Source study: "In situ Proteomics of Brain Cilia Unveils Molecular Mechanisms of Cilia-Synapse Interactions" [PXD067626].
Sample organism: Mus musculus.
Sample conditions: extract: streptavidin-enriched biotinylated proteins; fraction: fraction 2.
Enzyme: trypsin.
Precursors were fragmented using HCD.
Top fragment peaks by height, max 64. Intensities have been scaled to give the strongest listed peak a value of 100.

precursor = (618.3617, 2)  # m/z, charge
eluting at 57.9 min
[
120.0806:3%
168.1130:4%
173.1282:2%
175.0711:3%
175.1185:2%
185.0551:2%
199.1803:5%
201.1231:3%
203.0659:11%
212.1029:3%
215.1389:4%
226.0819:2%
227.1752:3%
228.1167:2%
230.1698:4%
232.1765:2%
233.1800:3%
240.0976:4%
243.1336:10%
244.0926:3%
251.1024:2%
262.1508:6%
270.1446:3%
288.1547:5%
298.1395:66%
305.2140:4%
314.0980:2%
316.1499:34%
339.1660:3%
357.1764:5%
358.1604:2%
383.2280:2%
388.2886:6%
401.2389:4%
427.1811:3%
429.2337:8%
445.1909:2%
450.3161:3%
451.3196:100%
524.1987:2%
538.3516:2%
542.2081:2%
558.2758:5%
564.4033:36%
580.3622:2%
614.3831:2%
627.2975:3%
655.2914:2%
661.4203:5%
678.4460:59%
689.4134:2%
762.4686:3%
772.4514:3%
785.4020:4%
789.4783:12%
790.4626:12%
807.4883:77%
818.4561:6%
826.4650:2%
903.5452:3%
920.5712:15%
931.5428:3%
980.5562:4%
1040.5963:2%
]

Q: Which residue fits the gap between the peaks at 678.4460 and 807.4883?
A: For a gap of 129.0423, the match is glutamate (E), with residue mass 129.0426.

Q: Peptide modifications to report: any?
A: Yes, the peptide is modified: a TMTpro tag on K8.

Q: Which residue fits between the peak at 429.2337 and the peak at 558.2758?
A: Peak-to-peak difference 129.0421; matches glutamate (E), residue mass 129.0426.

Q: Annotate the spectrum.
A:
y1 +K(tmtpro)	451.3196
y2 +L	564.4033
y3 +N	678.4460
y4 +E	807.4883
y5 +I	920.5712
b2 +DS	203.0659
b3 +L	316.1499
b4 +I	429.2337
b5 +E	558.2758
b7 +NL	785.4020
y3-NH3	661.4203
y4-H2O	789.4783
y4-NH3	790.4626
y5-NH3	903.5452
b2-H2O	185.0551
b3-H2O	298.1395
b6-NH3	655.2914
a2	175.0711
a3	288.1547
a4	401.2389
internal-SL-CO	173.1282
internal-LI-CO	199.1803
internal-SL	201.1231
internal-IE-CO	215.1389
internal-EN-H2O	226.0819
internal-LI	227.1752
internal-IE	243.1336
internal-EN	244.0926
internal-IEN-H2O	339.1660
internal-IEN	357.1764
cleaved tag	305.2140

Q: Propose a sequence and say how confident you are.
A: DSLIENLK(tmtpro)
Assignment confidence: 99%

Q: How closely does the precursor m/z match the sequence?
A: A theoretical m/z of 618.3620 puts the error at -0.4 ppm.

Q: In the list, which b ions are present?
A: b2, b3, b4, b5 and b7.

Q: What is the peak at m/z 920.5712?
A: At m/z 920.5712 the ion is y5, which denotes the last 5 residues (IENLK), charge 1+.

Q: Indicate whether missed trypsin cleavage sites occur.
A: None were missed.